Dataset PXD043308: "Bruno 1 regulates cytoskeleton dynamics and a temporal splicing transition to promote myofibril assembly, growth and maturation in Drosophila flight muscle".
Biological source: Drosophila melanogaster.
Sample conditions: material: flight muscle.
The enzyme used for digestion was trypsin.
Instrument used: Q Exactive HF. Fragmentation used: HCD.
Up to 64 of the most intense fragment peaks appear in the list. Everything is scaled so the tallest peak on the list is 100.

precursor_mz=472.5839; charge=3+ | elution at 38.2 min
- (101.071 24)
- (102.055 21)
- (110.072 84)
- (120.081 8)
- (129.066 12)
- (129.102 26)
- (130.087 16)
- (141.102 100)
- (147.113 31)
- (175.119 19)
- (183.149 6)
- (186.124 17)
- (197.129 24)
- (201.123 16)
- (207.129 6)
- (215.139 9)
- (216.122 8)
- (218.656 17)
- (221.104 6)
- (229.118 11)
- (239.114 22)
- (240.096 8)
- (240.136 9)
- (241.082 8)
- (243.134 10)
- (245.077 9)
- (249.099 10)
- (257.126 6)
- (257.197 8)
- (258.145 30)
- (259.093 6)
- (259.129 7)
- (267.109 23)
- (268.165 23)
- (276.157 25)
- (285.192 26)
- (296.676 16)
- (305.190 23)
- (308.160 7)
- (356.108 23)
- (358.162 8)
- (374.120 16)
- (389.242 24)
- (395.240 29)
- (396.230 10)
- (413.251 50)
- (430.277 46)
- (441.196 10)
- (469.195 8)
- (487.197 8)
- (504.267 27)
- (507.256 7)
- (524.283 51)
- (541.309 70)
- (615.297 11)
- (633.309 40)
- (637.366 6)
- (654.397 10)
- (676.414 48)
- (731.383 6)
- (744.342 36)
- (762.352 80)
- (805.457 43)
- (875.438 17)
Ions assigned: y1 +K (147.11); y2 +E (276.16); y3 +L (389.24); y4 +D (504.27); y5 +E (633.31); y6 +E (762.35); y7 +I (875.44); b1 +(cam)-K (186.12); b2 +V (285.19); b3 +Q (413.25); b3²⁺ (207.13); b4 +Q (541.31); b5 +I (654.40); y1-H2O (129.10); y1-NH3 (130.09); y2-H2O (258.15); y2-NH3 (259.13); y5-H2O (615.30); y6-H2O (744.34); b2-NH3 (268.17); b3-H2O (395.24); b4-NH3 (524.28); b5-NH3 (637.37); a2 (257.20); int. DL-CO (201.12); int. IE-CO (215.14); int. DL (229.12); int. EE-H2O (241.08); int. IE (243.13); int. ED (245.08); int. QQ (257.13); int. EE (259.09); int. EED-H2O (356.11); int. EDL (358.16); int. EED (374.12); Imm-Q (101.07); Imm-E (102.06)
Leading candidate: (cam)-KVQQIEEDLEK
Confidence: more likely than not
Also possible: K(cam)VQQIEEDLEK (less likely)
The fragments leave the site open.
Protein: Tropomyosin-2 (Tm2, P09491) | Protein's organism: Drosophila melanogaster | Precursor neutral mass: 1414.730 Da